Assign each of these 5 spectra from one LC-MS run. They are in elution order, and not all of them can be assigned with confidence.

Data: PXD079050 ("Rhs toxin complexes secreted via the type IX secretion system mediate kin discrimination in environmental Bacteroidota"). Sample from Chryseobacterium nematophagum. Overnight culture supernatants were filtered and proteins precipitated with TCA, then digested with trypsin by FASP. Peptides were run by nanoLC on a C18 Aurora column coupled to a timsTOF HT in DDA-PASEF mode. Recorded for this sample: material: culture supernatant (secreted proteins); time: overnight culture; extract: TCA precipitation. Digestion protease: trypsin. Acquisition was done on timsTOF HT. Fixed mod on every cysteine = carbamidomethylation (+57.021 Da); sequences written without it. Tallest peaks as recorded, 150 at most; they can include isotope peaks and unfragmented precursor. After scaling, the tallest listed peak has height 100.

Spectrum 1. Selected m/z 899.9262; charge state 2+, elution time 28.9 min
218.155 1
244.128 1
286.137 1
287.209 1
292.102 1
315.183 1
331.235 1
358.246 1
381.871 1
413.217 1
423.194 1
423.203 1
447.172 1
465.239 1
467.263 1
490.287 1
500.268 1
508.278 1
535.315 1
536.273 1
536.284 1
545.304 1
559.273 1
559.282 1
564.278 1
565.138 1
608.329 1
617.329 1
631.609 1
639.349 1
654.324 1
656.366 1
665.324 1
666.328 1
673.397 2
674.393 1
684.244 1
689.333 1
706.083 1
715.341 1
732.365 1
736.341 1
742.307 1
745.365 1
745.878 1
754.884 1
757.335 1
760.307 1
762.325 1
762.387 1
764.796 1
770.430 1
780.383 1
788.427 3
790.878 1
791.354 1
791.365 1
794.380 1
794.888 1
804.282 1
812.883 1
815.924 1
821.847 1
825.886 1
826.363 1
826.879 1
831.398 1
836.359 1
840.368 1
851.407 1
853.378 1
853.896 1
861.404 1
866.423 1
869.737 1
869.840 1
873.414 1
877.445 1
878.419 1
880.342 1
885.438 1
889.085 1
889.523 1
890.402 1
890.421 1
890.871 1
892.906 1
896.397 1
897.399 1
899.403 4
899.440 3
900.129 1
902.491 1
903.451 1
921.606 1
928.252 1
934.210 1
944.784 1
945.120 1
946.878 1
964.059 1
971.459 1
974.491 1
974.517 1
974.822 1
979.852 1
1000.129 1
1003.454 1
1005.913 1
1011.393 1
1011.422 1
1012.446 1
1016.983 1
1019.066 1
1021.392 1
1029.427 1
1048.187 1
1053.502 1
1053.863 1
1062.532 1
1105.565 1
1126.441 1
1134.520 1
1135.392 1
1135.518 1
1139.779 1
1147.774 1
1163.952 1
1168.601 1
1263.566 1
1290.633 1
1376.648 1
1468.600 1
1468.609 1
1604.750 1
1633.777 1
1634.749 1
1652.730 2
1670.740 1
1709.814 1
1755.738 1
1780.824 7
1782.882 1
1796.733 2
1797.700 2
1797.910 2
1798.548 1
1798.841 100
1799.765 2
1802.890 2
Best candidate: HGDLLECADDRADLAK (probable, 90%)
Explained intensity: 70%
Termini: one end was not made by the enzyme
Peaks accounted for: y3 (331.235), y6 (673.397), y7 (788.427), y8 (903.451), y9 (974.491), y10 (1134.520), y11 (1263.566), y12 (1376.648), y13(2+) (745.365), y14 (1604.750), y15(2+) (831.398), b4 (423.203), b5 (536.284), b6 (665.324), b8 (896.397), b9 (1011.422), b10 (1126.441), b13 (1468.609), b14(2+) (791.354), b15 (1652.730), b15(2+) (826.879), y5-NH3 (500.268), y6-NH3 (656.366), y7-H2O (770.430), y8-H2O (885.438), y14-NH3(2+) (794.380), b3-H2O (292.102), b15-H2O (1634.749), precursor (1798.841), b6 13C (666.328), y14-NH3(2+) 13C (794.888), b8 13C (897.399), y10 13C (1135.518)

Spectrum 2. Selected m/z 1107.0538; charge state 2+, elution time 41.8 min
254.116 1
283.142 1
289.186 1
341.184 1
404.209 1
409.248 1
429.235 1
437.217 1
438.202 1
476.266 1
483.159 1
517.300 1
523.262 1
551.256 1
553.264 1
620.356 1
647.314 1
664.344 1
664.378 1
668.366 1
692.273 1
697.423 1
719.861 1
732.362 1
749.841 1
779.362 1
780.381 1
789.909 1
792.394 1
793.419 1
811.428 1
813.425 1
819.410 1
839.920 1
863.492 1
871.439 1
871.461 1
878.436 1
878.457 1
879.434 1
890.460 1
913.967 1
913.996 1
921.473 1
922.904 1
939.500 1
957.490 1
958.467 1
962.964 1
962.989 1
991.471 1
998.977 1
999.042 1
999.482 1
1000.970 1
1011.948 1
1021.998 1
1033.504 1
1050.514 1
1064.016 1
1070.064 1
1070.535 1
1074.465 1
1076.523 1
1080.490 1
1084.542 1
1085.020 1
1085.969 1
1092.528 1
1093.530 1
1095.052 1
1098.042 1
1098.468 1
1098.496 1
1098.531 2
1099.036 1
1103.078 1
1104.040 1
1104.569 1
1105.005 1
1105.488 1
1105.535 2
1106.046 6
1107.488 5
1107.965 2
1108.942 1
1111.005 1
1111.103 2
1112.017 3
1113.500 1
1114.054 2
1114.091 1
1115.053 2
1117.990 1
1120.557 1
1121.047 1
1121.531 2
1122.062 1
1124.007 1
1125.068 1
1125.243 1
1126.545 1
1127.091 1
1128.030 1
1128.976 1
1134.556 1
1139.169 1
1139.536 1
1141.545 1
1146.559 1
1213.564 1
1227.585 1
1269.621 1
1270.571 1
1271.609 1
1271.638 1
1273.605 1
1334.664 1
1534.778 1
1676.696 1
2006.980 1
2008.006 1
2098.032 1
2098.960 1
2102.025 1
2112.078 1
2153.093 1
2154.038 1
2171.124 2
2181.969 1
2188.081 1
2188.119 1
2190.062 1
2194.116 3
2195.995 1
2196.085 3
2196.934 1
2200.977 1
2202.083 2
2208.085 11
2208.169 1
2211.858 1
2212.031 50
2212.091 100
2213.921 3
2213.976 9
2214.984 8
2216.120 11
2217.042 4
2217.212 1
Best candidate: LGEHNIDVLEGNEQFIN[Deamidated]AAK selected as M+1 (outside chance, 15%) / LGEHNIDVLEGN[Deamidated]EQFINAAK selected as M+1 (outside chance, 10%)
Peaks accounted for, assuming the first: y3 (289.186), y4 (404.209), y5 (517.300), y6 (664.378), y8 (921.473), y10 (1092.528), y12 (1334.664), b4 (437.217), b5 (551.256), b6 (664.344), b7 (779.362), b8 (878.436), b10 (1120.557), b19(2+) (1033.504), y16-H2O(2+) (879.434), b6-NH3 (647.314), b12-H2O (1273.605), a5 (523.262), precursor-NH3(2+) (1098.042), precursor (2212.091), y10 13C (1093.530)

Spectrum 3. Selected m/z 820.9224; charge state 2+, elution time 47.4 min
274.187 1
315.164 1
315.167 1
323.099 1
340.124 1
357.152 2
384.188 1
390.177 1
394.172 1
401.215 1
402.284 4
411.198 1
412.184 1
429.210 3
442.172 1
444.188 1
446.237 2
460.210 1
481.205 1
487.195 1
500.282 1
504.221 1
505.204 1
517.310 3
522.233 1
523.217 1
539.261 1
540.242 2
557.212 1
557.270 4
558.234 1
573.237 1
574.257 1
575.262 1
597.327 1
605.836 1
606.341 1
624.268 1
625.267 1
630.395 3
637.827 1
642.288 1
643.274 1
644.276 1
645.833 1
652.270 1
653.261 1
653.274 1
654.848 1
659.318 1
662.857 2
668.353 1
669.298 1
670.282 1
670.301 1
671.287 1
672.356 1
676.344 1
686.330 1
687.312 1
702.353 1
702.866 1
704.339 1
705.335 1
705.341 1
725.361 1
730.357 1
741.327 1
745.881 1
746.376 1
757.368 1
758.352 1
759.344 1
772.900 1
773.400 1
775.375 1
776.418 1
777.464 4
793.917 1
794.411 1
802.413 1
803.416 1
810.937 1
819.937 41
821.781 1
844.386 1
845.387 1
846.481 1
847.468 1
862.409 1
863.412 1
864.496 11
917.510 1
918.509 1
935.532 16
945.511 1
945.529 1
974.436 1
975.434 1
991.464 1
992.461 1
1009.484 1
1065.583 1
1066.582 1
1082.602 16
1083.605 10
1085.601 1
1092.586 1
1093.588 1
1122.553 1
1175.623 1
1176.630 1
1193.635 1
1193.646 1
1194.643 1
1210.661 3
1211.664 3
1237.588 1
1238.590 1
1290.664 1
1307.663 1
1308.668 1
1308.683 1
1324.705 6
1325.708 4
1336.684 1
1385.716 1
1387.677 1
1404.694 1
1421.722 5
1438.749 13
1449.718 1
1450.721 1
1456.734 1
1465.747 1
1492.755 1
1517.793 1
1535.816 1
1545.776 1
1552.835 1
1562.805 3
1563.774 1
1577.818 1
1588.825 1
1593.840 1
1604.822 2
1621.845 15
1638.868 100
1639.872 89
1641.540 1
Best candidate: SLN[Deamidated]NQFASFIDKVR selected as M+1 (probable, 90%)
Explained intensity: 24%
Peaks accounted for: y2 (274.187), y3 (402.284), y4 (517.310), y5 (630.395), y6 (777.464), y7 (864.496), y8 (935.532), y9 (1082.602), y10 (1210.661), y10(2+) (605.836), y11 (1324.705), y11(2+) (662.857), b13 (1465.747), y4-NH3 (500.282), y7-H2O (846.481), y7-NH3 (847.468), y9-NH3 (1065.583), y10-NH3 (1193.635), y10-NH3(2+) (597.327), y12-H2O (1421.722), b4-H2O (412.184), b5-H2O (540.242), b6-H2O (687.312), b7-H2O (758.352), NQF internal (390.177), N[Deamidated]NQF internal (505.204), y10(2+) 13C (606.341), y9-NH3 13C (1066.582), y9 13C (1083.605), y10-NH3 13C (1194.643), y10 13C (1211.664), y11 13C (1325.708)

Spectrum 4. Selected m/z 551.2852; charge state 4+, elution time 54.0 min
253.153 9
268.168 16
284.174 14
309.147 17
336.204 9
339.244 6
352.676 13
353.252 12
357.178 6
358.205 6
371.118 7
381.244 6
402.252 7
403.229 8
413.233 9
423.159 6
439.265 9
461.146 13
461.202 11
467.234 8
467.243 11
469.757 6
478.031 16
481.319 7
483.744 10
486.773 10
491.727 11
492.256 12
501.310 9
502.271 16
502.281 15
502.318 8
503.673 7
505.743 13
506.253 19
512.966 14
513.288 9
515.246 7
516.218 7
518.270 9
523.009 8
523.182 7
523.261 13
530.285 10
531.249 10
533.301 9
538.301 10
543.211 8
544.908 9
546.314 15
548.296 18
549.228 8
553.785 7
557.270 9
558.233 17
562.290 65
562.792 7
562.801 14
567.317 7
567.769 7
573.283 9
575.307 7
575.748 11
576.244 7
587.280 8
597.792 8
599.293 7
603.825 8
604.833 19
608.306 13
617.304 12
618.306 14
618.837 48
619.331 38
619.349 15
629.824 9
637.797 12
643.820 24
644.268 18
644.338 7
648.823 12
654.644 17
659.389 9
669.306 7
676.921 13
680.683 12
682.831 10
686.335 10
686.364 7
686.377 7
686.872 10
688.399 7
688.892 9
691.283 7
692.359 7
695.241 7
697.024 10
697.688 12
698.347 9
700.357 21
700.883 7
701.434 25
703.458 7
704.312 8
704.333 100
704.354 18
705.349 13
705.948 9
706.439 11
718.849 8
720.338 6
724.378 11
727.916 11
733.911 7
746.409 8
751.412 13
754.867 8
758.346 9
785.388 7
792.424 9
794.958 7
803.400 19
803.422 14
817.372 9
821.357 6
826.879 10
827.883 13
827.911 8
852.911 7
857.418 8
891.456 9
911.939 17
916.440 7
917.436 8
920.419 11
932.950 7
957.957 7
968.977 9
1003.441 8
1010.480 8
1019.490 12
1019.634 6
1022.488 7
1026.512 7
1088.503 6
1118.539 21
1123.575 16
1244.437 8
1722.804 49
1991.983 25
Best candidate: LPGIVAEGRS[Formyl]DLYVSDAFHK (favoured, 65%) / [Formyl]-LPGIVAEGRSDLYVSDAFHK (outside chance, 20%)
Peaks accounted for, assuming the first: y2 (284.174), y4 (502.281), y5 (617.304), y6 (704.333), y6(2+) (352.676), y7 (803.400), y8(2+) (483.744), y10(2+) (597.792), y15 (1722.804), y18 (1991.983), y19(3+) (697.024), b3 (268.168), b4 (381.244), b11 (1123.575), b11(2+) (562.290), b12(2+) (618.837), b13(2+) (700.357), y3-H2O (413.233), y5-H2O (599.293), y6-H2O (686.335), y7-H2O (785.388), y14-H2O(2+) (817.372), y15-H2O(2+) (852.911), b11-NH3(2+) (553.785), b19-H2O(2+) (1019.490), VAEG internal (357.178), PGIVAE internal (567.317), b11(2+) 13C (562.792)

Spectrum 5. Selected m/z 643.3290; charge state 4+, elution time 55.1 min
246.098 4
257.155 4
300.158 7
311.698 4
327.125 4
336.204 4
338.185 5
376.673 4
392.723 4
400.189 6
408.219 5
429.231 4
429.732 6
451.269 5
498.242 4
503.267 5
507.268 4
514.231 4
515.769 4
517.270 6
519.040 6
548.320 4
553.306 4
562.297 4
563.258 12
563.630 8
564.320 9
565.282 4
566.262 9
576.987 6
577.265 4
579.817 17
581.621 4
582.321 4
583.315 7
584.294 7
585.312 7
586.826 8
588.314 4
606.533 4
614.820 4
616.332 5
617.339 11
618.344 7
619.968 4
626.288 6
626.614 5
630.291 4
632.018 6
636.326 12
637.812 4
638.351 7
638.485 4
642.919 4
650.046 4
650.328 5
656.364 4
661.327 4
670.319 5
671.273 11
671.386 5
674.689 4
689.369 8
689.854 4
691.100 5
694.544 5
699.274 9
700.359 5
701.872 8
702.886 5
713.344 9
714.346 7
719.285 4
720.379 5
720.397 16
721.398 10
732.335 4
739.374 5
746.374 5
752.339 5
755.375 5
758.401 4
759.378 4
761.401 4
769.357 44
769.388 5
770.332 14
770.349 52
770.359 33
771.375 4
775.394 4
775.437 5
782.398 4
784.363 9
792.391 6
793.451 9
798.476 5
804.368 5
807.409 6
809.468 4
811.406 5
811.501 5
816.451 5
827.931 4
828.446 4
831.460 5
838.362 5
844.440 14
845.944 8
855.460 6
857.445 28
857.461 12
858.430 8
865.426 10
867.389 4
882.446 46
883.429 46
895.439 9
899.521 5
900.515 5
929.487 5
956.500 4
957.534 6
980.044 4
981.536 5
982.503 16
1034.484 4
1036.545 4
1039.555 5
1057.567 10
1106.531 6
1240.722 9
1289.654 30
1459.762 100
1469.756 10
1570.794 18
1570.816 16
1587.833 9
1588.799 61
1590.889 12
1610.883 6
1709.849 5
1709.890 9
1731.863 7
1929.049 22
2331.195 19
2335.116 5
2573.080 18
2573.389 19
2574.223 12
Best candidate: VVHDN[Deamidated]FGIVEGLMTTVHATTATQK (probable, 90%)
Explained intensity: 36%
Peaks accounted for: y7 (720.397), y8 (857.445), y8(2+) (429.231), y10 (1057.567), y11(2+) (579.817), y12 (1289.654), y13(2+) (701.872), y14 (1459.762), y15 (1588.799), y16(2+) (844.440), y18(2+) (929.487), b3 (336.204), b5 (566.262), b7 (770.349), b8 (883.429), b9 (982.503), y10-H2O (1039.555), y12-H2O(2+) (636.326), y15-H2O (1570.794), b7-H2O (752.339), b7-H2O(2+) (376.673), b8-H2O (865.426), EGL internal (300.158), TVH internal (338.185), y7 13C (721.398)